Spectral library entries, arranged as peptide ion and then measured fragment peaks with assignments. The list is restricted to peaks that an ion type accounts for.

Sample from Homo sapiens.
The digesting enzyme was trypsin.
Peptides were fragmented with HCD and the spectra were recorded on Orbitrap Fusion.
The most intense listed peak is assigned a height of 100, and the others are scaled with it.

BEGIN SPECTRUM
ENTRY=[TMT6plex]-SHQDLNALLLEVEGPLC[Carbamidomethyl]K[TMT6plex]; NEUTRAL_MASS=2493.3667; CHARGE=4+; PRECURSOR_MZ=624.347
133.043, 2 [Imm-C(cam)]
155.081, 8 [int GP]
183.148, 8 [int PL-CO]
187.071, 2 [int EG]
199.180, 3 [int LL-CO]
201.123, 3 [int DL-CO]
211.143, 4 [int PL]
215.137, 2 [int LE-CO]
227.175, 3 [int LL]
229.119, 3 [int DL]
230.170, 14 [cleaved tag]
243.134, 5 [int LE]
286.139, 1 [int VEG]
299.171, 2 [int LNA]
349.177, 8 [b4++]
373.723, 9 [y4++]
376.275, 23 [y1+]
402.233, 3 [y5++]
405.719, 7 [b5++]
453.736, 2 [b6-H2O++]
462.739, 39 [b6++]
489.747, 4 [b7-NH3++]
498.257, 100 [b7++]
536.304, 42 [y2+]
554.799, 30 [b8++]
611.340, 10 [b9++]
649.388, 12 [y3+]
697.340, 4 [b4+]
746.441, 12 [y4+]
803.462, 11 [y5+]
810.427, 3 [b5+]
924.468, 4 [b6+]
932.509, 3 [y6+]
995.507, 4 [b7+]
1108.586, 6 [b8+]
END SPECTRUM
Match probability: 0.99

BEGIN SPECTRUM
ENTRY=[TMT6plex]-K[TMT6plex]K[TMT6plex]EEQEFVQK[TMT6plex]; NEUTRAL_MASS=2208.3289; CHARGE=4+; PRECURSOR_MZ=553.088
120.080, 41 [Imm-F]
230.170, 32 [cleaved tag]
244.159, 5 [y2-NH3++]
358.580, 5 [b3+++]
376.275, 40 [y1+]
401.594, 17 [b4+++]
444.280, 24 [b5+++]
486.319, 5 [y2-H2O+]
487.297, 100 [b6+++]
504.333, 63 [y2+]
536.317, 29 [b7+++]
537.365, 4 [b3++]
548.836, 12 [precursor-NH3++++]
549.084, 11 [precursor-NH3++++ isotope]
569.340, 5 [b8+++]
569.676, 6 [b8+++ isotope]
601.885, 13 [b4++]
603.402, 29 [y3+]
665.917, 13 [b5++]
730.437, 48 [b6++]
750.468, 10 [y4+]
803.975, 19 [b7++]
853.509, 5 [b8++]
879.515, 4 [y5+]
END SPECTRUM
Match probability: 0.99